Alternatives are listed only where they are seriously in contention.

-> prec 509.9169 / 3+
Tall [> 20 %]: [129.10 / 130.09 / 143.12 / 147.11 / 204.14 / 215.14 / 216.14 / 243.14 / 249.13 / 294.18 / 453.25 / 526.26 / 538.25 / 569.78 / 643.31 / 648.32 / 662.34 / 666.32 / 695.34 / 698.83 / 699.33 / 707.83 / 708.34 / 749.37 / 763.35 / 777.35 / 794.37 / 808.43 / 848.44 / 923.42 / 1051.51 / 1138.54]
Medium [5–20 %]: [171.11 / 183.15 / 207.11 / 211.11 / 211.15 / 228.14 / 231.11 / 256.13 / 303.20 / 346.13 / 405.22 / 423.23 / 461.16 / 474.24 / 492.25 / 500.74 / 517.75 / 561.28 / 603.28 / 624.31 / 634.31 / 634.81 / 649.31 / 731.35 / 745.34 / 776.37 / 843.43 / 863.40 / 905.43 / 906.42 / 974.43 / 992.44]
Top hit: IEFSKEQQDEFK
Estimated probability: 0.99
Formula: C68H102N16O24; Calculated mass: 1526.7253 Da; Precursor error: +2.3 ppm; Bond coverage: 11 of 11; Residues the ladder does not order: none
Marked peaks: 129.10 y1-H2O | 130.09 y1-NH3 | 147.11 y1 | 215.14 a2 | 216.14 int. SK | 243.14 b2 | 294.18 y2 | 405.22 y3-H2O | 423.23 y3 | 492.25 int. EFSK | 517.75 y8-NH3++ | 526.26 y8++ | 538.25 y4 | 569.78 y9++ | 634.31 y10-H2O++ | 634.81 y10-H2O++ M+1 | 643.31 y10++ | 666.32 y5 | 698.83 y11-H2O++ | 699.33 y11-H2O++ M+1 | 707.83 y11++ | 708.34 y11++ M+1 | 776.37 y6-H2O | 777.35 y6-NH3 | 794.37 y6 | 923.42 y7 | 1051.51 y8 | 1138.54 y9

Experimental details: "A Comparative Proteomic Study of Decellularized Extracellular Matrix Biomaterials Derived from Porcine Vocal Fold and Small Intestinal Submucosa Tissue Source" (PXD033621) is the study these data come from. The sample was taken from Sus scrofa. Sample conditions: material: vocal fold; treatment: decellularized. Proteins were digested with trypsin. Recorded on Orbitrap Fusion.